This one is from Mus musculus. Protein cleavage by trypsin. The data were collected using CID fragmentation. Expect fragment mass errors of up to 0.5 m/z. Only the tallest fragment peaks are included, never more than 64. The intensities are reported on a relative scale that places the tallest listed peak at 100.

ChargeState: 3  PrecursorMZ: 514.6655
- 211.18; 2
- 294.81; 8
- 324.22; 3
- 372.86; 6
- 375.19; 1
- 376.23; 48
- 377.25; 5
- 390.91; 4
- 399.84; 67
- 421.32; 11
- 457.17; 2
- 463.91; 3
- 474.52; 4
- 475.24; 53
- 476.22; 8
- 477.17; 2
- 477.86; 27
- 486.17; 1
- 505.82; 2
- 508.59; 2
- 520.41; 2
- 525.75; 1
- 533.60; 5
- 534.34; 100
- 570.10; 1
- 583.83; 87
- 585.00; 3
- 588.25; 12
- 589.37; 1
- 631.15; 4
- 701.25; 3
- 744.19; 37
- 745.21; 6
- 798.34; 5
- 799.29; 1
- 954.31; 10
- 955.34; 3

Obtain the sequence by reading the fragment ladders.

Precursor m/z 514.6655 at 3+ works out to 1540.975 Da neutral mass.

y ions: C-terminus first, starting mass water plus a proton (19.018):
y1 376.23: +357.21 = K(+229.16)
y2 475.24: +99.01 = V
y3 588.25: +113.01 = L/I
y4 701.25: +113.00 = L/I
y5 798.34: +97.09 = P
Gap between the last y ion and the whole peptide (MH+): 743.64 = residues left unassigned

Here is the b series, read from the N-terminus and starting from a proton (1.007):
b(n) 631.15: +630.14 = residues left unassigned
b(n) 744.19: +113.04 = L/I
b(n) 954.31: +210.12 = a gap that may be L/I + P (this step gives no order)
Whole peptide (MH+, less water) minus the last b ion: 569.66 = residues left unassigned

Together the steps give <gap 630.14>LPLLVK[TMT6plex], with each open stretch written as its mass. L = Leu or Ile.

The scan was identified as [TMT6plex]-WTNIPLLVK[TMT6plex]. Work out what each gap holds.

[TMT6plex]-WTN weighs 630.333, for the gap of 630.14.
Its calculated mass is 1540.975 Da, and the precursor gives 1540.975.

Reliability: confident
Peak identities:
mz,ion
294.81,y3 2+
372.86,b4 2+
376.23,y1
377.25,y1 13C
399.84,y5 2+
421.32,b5 2+
457.17,y2-H2O
475.24,y2
476.22,y2 13C
477.86,b6 2+
508.59,precursor-H2O 3+
534.34,b7 2+
583.83,b8 2+
588.25,y3
589.37,y3 13C
631.15,b3
701.25,y4
744.19,b4
745.21,b4 13C
798.34,y5
799.29,y5 13C
954.31,b6
955.34,b6 13C